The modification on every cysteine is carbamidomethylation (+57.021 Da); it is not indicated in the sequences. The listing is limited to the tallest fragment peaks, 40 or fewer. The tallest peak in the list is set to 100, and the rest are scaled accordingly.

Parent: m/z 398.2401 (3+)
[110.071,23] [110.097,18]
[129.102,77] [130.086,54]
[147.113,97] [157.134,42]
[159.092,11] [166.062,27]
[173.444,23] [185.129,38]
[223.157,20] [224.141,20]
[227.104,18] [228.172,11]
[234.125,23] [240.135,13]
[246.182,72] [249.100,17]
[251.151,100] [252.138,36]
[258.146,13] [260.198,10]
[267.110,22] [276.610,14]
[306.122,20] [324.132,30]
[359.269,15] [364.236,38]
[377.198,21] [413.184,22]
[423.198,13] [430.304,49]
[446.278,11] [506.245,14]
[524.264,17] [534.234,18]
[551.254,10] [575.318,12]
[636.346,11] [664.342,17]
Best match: IHIQDGVAIVK
ID confidence: 99%
Precursor mass error: +0.8 ppm
Explained intensity: 59%
Backbone bonds with an ion: 7 of 10
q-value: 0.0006
Protein's organism: Fusobacterium nucleatum
Neutral mass: 1191.698 Da
Order taken from the database: I1-H2, Q4-G6
Fragment assignments:
y1 147.113
y2 246.182
y3 359.269
y4 430.304
b2 251.151
b3 364.236
b6 664.342
y1-H2O 129.102
y1-NH3 130.086
y2-H2O 228.172
a2 223.157
a6 636.346
int AI-CO 157.134
int AI 185.129
imm. H 110.071

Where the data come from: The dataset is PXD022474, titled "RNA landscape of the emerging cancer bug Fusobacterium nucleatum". This sample is of Fusobacterium nucleatum subsp. nucleatum ATCC 23726 origin. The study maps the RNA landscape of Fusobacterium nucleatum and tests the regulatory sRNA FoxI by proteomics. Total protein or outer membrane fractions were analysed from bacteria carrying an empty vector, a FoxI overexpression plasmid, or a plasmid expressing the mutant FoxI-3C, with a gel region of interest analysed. The sample: strain: ATCC 23726. The sample was digested using trypsin. MS2 spectra: HCD, acquired on Orbitrap Fusion.